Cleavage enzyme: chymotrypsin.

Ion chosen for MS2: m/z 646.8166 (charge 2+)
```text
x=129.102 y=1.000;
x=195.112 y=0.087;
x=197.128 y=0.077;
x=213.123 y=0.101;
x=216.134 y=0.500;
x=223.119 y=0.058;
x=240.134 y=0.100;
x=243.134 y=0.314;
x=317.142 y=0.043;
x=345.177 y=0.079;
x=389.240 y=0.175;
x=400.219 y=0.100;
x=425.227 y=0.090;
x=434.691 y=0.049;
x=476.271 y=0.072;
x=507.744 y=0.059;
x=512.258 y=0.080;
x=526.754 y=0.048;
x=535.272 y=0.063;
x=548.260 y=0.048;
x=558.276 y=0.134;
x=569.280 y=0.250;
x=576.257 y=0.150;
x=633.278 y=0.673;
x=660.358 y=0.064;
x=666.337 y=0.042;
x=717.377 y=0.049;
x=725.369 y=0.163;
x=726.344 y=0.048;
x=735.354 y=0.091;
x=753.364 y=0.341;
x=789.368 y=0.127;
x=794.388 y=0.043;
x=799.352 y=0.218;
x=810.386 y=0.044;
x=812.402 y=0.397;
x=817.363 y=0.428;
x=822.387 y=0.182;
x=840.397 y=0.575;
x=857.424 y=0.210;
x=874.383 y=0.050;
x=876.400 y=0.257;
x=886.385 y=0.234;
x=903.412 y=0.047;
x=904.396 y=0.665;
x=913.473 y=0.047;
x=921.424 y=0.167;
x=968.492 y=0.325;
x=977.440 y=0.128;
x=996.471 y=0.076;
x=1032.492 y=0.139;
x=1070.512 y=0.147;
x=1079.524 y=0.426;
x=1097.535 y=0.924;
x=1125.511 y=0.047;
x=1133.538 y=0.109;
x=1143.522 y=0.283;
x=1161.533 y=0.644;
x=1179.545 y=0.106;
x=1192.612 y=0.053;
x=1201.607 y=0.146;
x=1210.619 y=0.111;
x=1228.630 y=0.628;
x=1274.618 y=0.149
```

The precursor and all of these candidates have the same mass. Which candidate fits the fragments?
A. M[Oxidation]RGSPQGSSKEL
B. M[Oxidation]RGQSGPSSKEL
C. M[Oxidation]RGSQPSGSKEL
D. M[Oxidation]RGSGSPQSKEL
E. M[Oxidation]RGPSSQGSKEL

Answer: B (M[Oxidation]RGQSGPSSKEL). The matched b and y ions number 6 for A, 11 for B, 8 for C, 6 for D and 6 for E.

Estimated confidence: 0.99
Fragment annotation:
b11-CH4SO 1097.535
b6 633.278
b9 904.396
b11 1161.533
b9-CH4SO 840.397
b8 817.363
b8-CH4SO 753.364
b10-CH4SO 968.492
y2-H2O 243.134
b11-H2O 1143.522
a9 876.400
b6-CH4SO 569.280
b9-H2O 886.385
b8-H2O 799.352
y3 389.240
b5 576.257
b10 1032.492
a8 789.368
a11 1133.538
int. PSSK 400.219
b4-CH4SO 425.227
b5-CH4SO 512.258
int. SKE 345.177
y4 476.271
y6 660.358
b10-H2O 2+ 507.744
y7 717.377
a5 548.260
b6 2+ 317.142
b7-CH4SO 666.337